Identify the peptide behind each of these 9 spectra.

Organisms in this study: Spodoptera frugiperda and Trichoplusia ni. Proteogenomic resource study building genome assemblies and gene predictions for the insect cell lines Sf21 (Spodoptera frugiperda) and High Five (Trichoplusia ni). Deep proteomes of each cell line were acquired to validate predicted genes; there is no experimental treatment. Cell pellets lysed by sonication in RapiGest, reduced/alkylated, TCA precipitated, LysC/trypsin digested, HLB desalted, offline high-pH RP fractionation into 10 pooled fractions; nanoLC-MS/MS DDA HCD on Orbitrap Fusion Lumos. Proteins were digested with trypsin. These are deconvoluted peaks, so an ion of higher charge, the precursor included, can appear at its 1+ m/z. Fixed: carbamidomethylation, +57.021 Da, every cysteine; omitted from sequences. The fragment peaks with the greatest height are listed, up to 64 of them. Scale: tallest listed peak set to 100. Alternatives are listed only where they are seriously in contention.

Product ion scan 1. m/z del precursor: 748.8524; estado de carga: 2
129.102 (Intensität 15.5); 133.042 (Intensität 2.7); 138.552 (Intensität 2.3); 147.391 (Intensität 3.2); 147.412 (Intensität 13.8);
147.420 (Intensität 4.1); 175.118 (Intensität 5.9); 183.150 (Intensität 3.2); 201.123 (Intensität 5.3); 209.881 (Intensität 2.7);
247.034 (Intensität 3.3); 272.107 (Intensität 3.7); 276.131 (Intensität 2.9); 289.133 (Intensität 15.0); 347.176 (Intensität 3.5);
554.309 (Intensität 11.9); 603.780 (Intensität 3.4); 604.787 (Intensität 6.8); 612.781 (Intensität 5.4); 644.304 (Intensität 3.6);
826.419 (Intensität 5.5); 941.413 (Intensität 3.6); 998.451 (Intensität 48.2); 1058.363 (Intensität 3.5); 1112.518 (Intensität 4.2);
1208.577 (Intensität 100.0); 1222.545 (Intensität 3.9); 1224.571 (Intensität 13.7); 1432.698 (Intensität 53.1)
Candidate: KCPLGGNSVYMDR (probable)
Backbone bonds with an ion: 4 of 12 | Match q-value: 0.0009
Annotated peaks: 175.118 (y1 +R), 941.413 (y8), 998.451 (y9 +G), 1208.577 (y11 +PL), 604.787 (y11++), 289.133 (b2 +KC), 272.107 (b2-NH3), 133.042 (imm(C(cam)))

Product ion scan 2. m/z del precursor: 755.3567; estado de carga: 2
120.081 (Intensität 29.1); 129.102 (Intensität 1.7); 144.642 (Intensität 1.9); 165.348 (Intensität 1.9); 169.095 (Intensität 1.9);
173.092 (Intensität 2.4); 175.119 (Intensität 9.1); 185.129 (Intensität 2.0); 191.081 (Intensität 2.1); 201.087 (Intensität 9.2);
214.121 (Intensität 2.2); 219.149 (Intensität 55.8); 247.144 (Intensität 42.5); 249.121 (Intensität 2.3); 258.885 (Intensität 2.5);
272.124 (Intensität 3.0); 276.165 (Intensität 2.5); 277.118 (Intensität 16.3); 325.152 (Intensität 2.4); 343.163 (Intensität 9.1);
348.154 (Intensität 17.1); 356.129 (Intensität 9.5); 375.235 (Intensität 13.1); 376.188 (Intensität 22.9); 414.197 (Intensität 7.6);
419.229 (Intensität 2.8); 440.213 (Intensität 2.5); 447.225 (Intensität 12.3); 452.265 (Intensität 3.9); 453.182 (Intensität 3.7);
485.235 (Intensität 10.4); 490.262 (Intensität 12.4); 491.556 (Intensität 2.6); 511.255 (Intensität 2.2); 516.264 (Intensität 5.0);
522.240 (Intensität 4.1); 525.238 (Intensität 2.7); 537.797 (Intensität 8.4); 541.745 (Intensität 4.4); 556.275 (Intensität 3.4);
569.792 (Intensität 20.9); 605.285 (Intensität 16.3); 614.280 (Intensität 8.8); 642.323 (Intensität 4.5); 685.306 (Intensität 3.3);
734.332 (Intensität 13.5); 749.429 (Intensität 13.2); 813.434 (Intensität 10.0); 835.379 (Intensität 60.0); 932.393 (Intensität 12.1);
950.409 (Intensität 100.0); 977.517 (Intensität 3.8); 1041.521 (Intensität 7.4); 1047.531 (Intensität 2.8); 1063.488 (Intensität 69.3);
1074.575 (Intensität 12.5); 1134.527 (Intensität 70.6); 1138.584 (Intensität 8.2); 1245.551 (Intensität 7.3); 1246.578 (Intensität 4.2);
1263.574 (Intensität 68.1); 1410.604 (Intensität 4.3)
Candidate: VFEALDTEDDVTR (secure)
Backbone bonds with an ion: 11 of 12 | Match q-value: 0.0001
Annotated peaks: 175.119 (y1 +R), 276.165 (y2 +T), 375.235 (y3 +V), 490.262 (y4 +D), 605.285 (y5 +D), 734.332 (y6 +E), 835.379 (y7 +T), 950.409 (y8 +D), 1063.488 (y9 +L), 1134.527 (y10 +A), 1263.574 (y11 +E), 247.144 (b2 +VF), 376.188 (b3 +E), 447.225 (b4 +A), 932.393 (y8-H2O), 1245.551 (y11-H2O), 219.149 (a2), 419.229 (a4), 173.092 (int EA-CO), 185.129 (int AL), 201.087 (int EA), 249.121 (int FE-CO), 277.118 (int FE), 348.154 (int FEA), 120.081 (imm(F))

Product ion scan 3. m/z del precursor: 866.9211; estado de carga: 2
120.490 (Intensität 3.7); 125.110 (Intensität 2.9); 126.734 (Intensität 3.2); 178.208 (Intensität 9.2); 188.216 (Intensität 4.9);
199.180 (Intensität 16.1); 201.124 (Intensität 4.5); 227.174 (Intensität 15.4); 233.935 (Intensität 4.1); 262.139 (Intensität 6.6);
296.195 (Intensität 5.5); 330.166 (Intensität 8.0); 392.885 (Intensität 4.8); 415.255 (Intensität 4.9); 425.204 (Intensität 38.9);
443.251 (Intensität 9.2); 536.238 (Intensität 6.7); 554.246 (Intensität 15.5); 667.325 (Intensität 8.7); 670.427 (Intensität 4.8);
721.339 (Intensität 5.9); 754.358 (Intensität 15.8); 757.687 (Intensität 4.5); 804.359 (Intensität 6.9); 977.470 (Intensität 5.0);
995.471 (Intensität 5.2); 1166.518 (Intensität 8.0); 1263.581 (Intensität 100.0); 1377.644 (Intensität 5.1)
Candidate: LLENPGNSEETTSSVR (probable)
Backbone bonds with an ion: 5 of 15 | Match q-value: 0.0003
Annotated peaks: 995.471 (y9), 1166.518 (y11 +GN), 1263.581 (y12 +P), 1377.644 (y13 +N), 227.174 (b2 +LL), 977.470 (y9-H2O), 721.339 (b7-NH3), 199.180 (a2)

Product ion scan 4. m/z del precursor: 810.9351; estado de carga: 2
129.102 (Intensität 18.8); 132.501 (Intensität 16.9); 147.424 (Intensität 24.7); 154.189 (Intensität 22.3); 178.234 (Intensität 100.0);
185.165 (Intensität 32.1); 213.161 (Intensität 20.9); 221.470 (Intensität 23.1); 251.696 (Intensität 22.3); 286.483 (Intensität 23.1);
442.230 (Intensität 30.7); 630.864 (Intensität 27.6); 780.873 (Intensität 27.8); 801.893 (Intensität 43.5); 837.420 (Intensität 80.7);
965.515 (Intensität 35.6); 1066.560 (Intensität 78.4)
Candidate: IVDNLTKGEFQTQK (probable)
Backbone bonds with an ion: 5 of 13 | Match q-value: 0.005
Annotated peaks: 837.420 (y7), 965.515 (y8 +K), 1066.560 (y9 +T), 213.161 (b2 +IV), 442.230 (b4 +DN), 129.102 (y1-H2O), 185.165 (a2)

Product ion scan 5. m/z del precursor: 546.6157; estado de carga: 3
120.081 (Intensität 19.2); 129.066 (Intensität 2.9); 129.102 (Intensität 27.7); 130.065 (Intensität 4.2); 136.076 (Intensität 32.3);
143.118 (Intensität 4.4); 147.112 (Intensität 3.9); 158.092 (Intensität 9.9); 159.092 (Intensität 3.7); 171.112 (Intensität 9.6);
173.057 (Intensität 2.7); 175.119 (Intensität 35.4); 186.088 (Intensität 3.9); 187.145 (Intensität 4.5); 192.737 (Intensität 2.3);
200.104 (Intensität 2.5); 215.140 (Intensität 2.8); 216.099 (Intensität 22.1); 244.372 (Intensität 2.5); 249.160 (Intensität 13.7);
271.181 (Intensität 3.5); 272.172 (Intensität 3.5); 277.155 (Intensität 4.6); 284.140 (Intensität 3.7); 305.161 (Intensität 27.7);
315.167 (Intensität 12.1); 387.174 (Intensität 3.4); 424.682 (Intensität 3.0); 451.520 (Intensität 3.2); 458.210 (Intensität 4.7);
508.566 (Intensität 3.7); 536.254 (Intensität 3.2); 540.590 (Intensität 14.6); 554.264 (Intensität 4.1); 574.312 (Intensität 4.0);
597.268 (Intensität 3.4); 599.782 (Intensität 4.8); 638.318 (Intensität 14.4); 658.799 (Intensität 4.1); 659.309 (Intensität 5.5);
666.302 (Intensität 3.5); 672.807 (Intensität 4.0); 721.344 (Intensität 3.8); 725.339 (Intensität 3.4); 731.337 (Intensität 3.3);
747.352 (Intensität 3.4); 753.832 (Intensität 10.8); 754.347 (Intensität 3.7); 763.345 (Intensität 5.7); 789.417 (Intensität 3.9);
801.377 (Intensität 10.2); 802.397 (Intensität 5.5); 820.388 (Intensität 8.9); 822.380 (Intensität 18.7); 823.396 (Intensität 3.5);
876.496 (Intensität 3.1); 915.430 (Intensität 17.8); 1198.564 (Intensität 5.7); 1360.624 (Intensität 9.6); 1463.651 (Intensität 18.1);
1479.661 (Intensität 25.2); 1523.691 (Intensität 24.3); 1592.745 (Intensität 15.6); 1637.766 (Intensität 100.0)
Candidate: IKPTPWNYAQYEK (secure)
Backbone bonds with an ion: 6 of 12 | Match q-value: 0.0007
Annotated peaks: 147.112 (y1 +K), 284.140 (y4++ +QYE), 638.318 (y5 +A), 801.377 (y6 +Y), 915.430 (y7 +N), 458.210 (y7++), 1198.564 (y9 +PW), 599.782 (y9++), 129.102 (y1-H2O), 136.076 (imm(Y)), 159.092 (imm(W))

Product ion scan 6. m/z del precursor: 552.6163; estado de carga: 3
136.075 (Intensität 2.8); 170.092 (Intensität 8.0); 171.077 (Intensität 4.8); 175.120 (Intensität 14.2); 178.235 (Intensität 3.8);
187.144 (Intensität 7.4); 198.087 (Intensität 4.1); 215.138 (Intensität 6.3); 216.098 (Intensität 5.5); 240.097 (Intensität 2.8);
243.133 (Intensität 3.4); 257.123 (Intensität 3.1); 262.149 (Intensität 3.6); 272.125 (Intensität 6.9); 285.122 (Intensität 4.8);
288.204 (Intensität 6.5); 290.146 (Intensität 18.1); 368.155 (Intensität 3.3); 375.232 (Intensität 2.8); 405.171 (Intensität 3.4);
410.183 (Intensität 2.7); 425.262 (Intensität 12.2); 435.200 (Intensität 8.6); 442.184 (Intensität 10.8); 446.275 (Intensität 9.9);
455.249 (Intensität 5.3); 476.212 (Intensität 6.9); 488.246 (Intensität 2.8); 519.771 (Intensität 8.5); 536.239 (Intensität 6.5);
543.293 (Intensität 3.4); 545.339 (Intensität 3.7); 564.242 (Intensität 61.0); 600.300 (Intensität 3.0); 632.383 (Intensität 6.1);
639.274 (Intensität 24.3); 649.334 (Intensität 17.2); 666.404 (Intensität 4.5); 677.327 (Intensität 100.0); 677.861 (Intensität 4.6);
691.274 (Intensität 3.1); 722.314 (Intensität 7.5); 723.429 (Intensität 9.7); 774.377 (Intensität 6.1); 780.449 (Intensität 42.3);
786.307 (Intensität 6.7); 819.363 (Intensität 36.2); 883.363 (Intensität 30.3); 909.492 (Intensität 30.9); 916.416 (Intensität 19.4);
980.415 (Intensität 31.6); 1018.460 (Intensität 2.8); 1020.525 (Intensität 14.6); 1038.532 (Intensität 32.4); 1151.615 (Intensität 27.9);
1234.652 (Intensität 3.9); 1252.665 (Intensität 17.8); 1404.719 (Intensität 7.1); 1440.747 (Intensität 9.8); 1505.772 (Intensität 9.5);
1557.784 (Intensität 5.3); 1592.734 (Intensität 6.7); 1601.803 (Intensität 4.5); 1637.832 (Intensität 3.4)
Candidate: GGTSTTLEEGGIQHIR (secure)
Backbone bonds with an ion: 11 of 15 | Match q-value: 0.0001
Annotated peaks: 175.120 (y1 +R), 288.204 (y2 +I), 425.262 (y3 +H), 666.404 (y5 +IQ), 723.429 (y6 +G), 780.449 (y7 +G), 909.492 (y8 +E), 455.249 (y8++), 1038.532 (y9 +E), 519.771 (y9++), 1151.615 (y10 +L), 1252.665 (y11 +T), 1440.747 (y13 +ST), 216.098 (b3 +GGT), 1020.525 (y9-H2O), 1234.652 (y11-H2O), 198.087 (b3-H2O), 285.122 (b4-H2O), 600.300 (b7-H2O)

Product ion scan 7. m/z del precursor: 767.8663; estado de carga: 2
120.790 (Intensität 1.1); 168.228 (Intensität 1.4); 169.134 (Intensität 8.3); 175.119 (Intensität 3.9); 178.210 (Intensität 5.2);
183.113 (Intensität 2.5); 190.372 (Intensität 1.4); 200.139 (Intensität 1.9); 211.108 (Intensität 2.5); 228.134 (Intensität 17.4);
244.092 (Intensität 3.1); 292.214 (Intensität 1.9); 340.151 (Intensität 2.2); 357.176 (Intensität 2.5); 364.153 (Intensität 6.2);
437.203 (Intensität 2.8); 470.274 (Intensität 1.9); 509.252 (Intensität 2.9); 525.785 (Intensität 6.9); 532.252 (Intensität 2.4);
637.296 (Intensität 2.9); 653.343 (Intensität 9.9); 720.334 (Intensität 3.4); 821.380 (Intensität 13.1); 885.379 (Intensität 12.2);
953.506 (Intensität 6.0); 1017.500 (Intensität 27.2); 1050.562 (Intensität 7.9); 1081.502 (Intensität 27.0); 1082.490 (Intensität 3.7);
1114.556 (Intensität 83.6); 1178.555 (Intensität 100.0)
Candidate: LNEPPVTM[Oxidation]SDM[Oxidation]LR (secure)
Backbone bonds with an ion: 6 of 12 | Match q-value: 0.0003
Annotated peaks: 175.119 (y1 +R), 637.296 (y5), 885.379 (y7 +TM[Oxidation]), 1081.502 (y9 +PV), 1178.555 (y10 +P), 228.134 (b2 +LN), 357.176 (b3 +E), 532.252 (y4-H2O), 720.334 (y6-CH4SO), 821.380 (y7-CH4SO), 1017.500 (y9-CH4SO), 1114.556 (y10-CH4SO), 211.108 (b2-NH3), 340.151 (b3-NH3), 437.203 (b4-NH3), 1082.490 (b10-H2O), 200.139 (a2), 244.092 (int NE)

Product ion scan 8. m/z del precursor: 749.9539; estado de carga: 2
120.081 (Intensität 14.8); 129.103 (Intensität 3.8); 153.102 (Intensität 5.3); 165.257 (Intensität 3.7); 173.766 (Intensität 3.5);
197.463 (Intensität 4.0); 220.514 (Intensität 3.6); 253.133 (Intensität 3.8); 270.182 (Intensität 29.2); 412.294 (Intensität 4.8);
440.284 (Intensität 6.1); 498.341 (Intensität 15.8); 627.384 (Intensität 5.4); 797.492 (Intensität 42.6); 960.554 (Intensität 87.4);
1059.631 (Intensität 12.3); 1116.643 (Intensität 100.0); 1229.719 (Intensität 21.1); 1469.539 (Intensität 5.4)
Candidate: VGLLGVYGLEPLLR (secure)
Backbone bonds with an ion: 7 of 13 | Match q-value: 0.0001
Annotated peaks: 498.341 (y4), 627.384 (y5 +E), 797.492 (y7 +GL), 960.554 (y8 +Y), 1059.631 (y9 +V), 1116.643 (y10 +G), 1229.719 (y11 +L), 270.182 (b3 +VGL), 440.284 (b5 +LG), 129.103 (a2), 412.294 (a5)

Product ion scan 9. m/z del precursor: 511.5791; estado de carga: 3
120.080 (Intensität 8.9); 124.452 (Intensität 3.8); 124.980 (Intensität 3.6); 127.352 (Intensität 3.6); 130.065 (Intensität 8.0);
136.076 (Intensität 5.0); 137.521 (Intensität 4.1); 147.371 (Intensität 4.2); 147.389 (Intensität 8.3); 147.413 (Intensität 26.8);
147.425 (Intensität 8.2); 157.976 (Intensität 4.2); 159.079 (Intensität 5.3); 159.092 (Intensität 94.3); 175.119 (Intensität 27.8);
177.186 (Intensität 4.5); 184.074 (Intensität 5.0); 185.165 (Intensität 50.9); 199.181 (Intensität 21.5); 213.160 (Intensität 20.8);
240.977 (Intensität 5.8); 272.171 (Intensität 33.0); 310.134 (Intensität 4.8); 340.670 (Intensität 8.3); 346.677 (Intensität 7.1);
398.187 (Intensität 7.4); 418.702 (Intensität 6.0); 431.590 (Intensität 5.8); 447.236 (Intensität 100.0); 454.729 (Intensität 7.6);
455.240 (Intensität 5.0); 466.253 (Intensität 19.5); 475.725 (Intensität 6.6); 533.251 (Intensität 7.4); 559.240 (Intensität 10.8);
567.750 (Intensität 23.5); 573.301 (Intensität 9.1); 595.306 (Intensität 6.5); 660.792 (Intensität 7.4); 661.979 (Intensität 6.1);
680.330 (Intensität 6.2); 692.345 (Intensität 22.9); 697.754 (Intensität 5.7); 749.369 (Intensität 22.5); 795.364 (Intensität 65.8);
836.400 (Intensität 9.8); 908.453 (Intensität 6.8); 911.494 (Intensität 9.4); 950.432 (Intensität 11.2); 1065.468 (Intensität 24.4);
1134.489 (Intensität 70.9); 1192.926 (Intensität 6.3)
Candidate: LVWGSDEALEEER (probable)
Backbone bonds with an ion: 3 of 12 | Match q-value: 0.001
Annotated peaks: 175.119 (y1 +R), 1134.489 (y10), 567.750 (y10++), 660.792 (y11++ +W), 213.160 (b2 +LV), 559.240 (y10-NH3++), 185.165 (a2), 159.092 (imm(W))